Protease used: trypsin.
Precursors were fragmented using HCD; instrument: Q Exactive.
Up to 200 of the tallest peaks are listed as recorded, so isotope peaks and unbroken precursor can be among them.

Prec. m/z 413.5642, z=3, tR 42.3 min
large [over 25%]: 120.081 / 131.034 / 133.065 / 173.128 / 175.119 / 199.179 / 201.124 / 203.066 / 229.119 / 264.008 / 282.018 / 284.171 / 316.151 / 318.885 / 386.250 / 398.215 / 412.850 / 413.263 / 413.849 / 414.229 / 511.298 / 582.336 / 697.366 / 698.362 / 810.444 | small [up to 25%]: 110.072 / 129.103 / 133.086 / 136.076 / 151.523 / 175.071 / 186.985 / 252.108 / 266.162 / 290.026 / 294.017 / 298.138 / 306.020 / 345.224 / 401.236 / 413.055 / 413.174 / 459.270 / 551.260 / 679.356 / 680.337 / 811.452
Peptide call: LSDLLDALNHK
Confidence: high, 99%
Could also be: none close
Mods: none
Elemental formula: C54H91N15O18
Matched intensity: 47%
Backbone bonds with an ion: 8 of 10
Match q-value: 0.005
Neutral mass: 1237.671 Da
Residues the ladder does not order: L1-S2, H10-K11
Fragment ions: 284.171 = y2+, 398.215 = y3+, 511.298 = y4+, 582.336 = y5+, 697.366 = y6+, 810.444 = y7+, 201.124 = b2+, 316.151 = b3+, 129.103 = y1-H2O+, 266.162 = y2-H2O+, 679.356 = y6-H2O+, 680.337 = y6-NH3+, 298.138 = b3-H2O+, 173.128 = a2+, 175.071 = int(SD-CO), 203.066 = int(SD), 229.119 = int(DL), 252.108 = int(NH), 110.072 = H immonium, 811.452 = y7+ iso1